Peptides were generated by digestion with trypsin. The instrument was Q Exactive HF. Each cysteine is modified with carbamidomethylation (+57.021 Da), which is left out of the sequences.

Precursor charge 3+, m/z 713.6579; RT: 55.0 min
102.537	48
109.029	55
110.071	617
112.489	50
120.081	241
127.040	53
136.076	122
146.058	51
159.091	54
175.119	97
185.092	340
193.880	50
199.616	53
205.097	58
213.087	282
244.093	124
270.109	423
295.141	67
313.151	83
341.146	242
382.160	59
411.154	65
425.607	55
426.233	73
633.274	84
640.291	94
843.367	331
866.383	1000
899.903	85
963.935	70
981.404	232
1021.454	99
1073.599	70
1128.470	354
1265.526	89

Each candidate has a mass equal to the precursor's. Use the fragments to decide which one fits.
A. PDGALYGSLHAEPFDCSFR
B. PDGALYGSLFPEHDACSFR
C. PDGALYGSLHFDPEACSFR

The answer is C. b and y ion matches: 11 for A, 11 for B and 14 for C.

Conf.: 99%
Ion assignments: {"y1": 175.119, "y5": 640.291, "y7": 866.383, "y8": 981.404, "y9": 1128.470, "y10": 1265.526, "y10^2+": 633.274, "y14^2+": 843.367, "y15^2+": 899.903, "y17^2+": 963.935, "y18^2+": 1021.454, "b2": 213.087, "b3": 270.109, "b4": 341.146, "a2": 185.092, "a4": 313.151, "internal DGA": 244.093, "Imm-H": 110.071, "Imm-F": 120.081, "Imm-Y": 136.076}